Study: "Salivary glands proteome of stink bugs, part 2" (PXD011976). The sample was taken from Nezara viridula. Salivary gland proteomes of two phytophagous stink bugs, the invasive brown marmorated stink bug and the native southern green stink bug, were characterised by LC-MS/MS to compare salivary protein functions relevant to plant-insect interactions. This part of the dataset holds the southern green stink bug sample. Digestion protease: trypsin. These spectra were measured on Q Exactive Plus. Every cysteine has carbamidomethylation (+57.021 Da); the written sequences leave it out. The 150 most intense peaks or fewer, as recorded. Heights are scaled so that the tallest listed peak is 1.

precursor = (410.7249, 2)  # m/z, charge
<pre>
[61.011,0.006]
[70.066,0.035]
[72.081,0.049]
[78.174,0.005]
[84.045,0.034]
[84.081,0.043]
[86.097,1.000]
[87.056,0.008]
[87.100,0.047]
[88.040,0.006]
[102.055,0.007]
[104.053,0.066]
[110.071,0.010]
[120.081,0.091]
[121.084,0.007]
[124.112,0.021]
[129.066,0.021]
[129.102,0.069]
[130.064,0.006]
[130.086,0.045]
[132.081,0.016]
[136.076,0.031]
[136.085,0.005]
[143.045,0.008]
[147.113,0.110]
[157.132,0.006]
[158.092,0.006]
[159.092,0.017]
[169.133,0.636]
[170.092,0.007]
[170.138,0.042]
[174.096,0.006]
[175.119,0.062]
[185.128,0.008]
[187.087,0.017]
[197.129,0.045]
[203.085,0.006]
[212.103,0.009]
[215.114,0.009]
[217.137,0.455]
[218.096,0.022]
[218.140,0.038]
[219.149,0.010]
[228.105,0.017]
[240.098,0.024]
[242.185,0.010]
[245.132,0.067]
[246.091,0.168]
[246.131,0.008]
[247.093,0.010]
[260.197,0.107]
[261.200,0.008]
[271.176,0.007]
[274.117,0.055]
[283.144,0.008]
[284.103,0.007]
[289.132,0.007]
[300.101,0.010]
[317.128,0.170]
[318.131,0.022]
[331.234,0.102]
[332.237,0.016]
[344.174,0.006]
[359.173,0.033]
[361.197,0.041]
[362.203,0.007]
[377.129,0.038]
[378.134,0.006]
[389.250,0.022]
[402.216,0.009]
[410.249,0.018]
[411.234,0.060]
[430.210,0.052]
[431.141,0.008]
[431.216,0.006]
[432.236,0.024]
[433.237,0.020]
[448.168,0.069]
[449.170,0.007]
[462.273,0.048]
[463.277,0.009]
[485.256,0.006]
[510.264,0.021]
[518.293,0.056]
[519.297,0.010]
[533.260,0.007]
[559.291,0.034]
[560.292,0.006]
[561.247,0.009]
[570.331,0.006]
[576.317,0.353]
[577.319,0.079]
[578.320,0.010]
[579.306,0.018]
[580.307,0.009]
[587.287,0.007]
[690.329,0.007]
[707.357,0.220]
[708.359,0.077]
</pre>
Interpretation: LMNMALK (0.99)
Molecular formula: C35H65N9O9S2
Share of listed intensity explained: 68%
Backbone bonds with an ion: 6 of 6
Neutral mass: 819.435 Da
Residues the ladder does not order: none
Fragment assignments: 86.097: imm(L/I), 217.137: a2, 576.317: y5, 707.357: y6, 317.128: NMA internal, 246.091: MN internal, 147.113: y1, 260.197: y2, 331.234: y3, 577.319: y5 M+1, 708.359: y6 M+1, 129.102: y1-H2O, 448.168: MNMA internal, 245.132: b2, 104.053: imm(M), 430.210: NMAL internal, 462.273: y4, 87.100: imm(L/I) M+1, 130.086: y1-NH3, 84.081: imm(K-NH3), 377.129: MNM internal, 218.140: a2 M+1, 559.291: y5-NH3, 359.173: b3, 218.096: MN-CO internal, 318.131: NMA internal M+1, 332.237: y3 M+1, 247.093: MN internal M+1, 578.320: y5 M+2, 242.185: y2-H2O, 463.277: y4 M+1, 561.247: b5, 261.200: y2 M+1, 185.128: AL internal, 87.056: imm(N), 449.170: MNMA internal M+1, 690.329: y6-NH3, 533.260: a5, 431.216: NMAL internal M+1, 378.134: MNM internal M+1, 560.292: y5-NH3 M+1, 157.132: AL-CO internal, 203.085: MA internal